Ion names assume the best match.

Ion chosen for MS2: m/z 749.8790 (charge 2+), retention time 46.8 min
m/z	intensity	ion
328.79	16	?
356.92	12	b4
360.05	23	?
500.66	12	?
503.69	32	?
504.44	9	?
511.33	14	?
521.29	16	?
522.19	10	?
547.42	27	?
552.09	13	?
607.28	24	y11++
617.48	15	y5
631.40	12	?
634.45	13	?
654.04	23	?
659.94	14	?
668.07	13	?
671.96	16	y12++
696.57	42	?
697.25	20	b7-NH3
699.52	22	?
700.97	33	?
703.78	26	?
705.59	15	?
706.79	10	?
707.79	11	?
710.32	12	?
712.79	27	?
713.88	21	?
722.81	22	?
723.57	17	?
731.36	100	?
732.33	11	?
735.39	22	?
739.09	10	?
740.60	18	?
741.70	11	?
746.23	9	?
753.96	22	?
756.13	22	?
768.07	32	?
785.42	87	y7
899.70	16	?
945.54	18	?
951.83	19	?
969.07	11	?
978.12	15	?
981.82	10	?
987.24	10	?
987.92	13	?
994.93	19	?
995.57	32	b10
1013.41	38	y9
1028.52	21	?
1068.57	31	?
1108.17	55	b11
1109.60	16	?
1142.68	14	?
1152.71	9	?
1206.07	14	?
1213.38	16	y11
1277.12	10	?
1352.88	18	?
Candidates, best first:
1. GVEAENNPAILDEK - probable, 90%
PTMs: none; Elemental formula: C63H103N17O25; Share of listed intensity explained: 23%; Bonds covered: 8 of 13; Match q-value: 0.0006; Protein: Adenosylhomocysteinase (ahcY, A0ABQ0EBP6); Location: 148-161; Protein's organism: Desulfovibrio falkowii; Stretches of unproven order: G1-V2, P8-A9, D12-K14

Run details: Source organism: Desulfovibrio falkowii. Recorded for this sample: strain: G11 (DSM 7057); material: cells; medium: heterotrophic (acetate/H2/CO2/sulphate); time: late exponential phase. Digested with trypsin. Spectra were recorded on LTQ Orbitrap using CID fragmentation. Fragment tolerance: 0.5 m/z.